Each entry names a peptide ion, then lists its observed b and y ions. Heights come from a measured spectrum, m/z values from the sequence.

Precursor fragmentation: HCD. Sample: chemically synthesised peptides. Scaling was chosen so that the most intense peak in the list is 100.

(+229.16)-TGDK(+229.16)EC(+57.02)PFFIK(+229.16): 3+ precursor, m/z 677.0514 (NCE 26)
```
> 331.218 8 (b1)
> 376.276 29 (y1)
> 430.766 7 (b4(2+))
> 440.778 7 (y5(2+))
> 489.360 28 (y2)
> 495.287 41 (b5(2+))
> 503.266 65 (b3)
> 520.794 6 (y6(2+))
> 575.302 90 (b6(2+))
> 623.829 13 (b7(2+))
> 636.428 27 (y3)
> 697.363 48 (b8(2+))
> 763.944 100 (y8(2+))
> 770.897 43 (b9(2+))
> 783.497 9 (y4)
> 821.457 4 (y9(2+))
> 827.439 31 (b10(2+))
> 849.968 17 (y10(2+))
> 880.549 45 (y5)
> 1040.580 15 (y6)
> 1169.623 3 (y7)
```

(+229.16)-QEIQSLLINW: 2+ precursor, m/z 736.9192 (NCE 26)
```
> 205.097 10 (y1)
> 319.140 40 (y2)
> 432.224 6 (y3)
> 815.446 21 (b5)
> 928.530 55 (b6)
> 1041.614 100 (b7)
> 1154.698 81 (b8)
> 1268.741 8 (b9)
```

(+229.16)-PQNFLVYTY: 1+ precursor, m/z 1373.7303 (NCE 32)
```
> 455.282 15 (b2)
> 569.324 31 (b3)
> 716.393 65 (b4)
> 829.477 100 (b5)
> 928.545 88 (b6)
> 1091.609 33 (b7)
> 1192.656 17 (b8)
```

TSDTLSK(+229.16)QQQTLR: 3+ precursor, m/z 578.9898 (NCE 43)
```
> 175.119 87 (y1)
> 189.087 53 (b2)
> 288.203 16 (y2)
> 304.114 29 (b3)
> 389.251 19 (y3)
> 405.162 12 (b4)
> 517.309 31 (y4)
> 565.846 27 (y7(2+))
> 609.362 100 (y8(2+))
> 645.368 25 (y5)
> 665.904 36 (y9(2+))
> 716.428 34 (y10(2+))
> 773.426 30 (y6)
> 773.941 27 (y11(2+))
> 817.457 13 (y12(2+))
> 1217.716 3 (y8)
```